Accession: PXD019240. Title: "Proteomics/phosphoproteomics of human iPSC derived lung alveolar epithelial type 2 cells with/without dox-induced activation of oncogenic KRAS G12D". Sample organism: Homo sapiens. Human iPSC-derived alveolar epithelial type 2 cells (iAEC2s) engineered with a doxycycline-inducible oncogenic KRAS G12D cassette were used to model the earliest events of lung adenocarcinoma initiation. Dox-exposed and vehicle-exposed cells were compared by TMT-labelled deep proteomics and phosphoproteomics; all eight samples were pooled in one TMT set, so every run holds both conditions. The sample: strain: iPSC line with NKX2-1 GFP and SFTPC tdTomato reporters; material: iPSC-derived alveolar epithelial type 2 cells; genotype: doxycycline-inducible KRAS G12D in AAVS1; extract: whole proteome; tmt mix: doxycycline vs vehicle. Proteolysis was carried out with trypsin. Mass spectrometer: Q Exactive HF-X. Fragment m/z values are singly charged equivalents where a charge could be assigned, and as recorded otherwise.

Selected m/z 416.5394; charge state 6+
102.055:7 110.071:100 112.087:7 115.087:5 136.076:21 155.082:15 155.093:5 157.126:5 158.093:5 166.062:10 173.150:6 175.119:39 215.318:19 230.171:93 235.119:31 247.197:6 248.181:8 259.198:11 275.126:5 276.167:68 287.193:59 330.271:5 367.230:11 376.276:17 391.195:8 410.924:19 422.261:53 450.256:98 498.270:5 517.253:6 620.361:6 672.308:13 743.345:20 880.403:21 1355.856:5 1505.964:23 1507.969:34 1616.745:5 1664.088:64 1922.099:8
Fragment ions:
175.119  y1 +R
276.167  y2 +T
391.195  y3 +D
672.308  y6 +SGH
743.345  y7 +A
880.403  y8 +H
287.193  b1 +[TMT6plex]-G
450.256  b2 +Y
620.361  b4 +LG
158.093  y1-17
1616.745  y15-64
259.198  a1
422.261  a2
155.082  internal GP
235.119  internal PH
275.126  internal HH
517.253  internal PPHQG
110.071  H immonium
112.087  R-17 immonium
136.076  Y immonium
230.171  whole tag
First choice: [TMT6plex]-GYLGPPHQGPPM[Oxidation]HHASGHDTR
Reliability: 90%
Alternative assignments: none
Modifications: a TMT 6/10/11-plex tag on the N-terminus and oxidation on M12
Theoretical neutral mass: 2493.1923 Da
Precursor mass error: +0.2 ppm
Share of listed intensity explained: 72%
Protein match: Cleavage stimulation factor subunit 2 tau variant (CSTF2T, Q9H0L4)
Precursor neutral mass: 2493.193 Da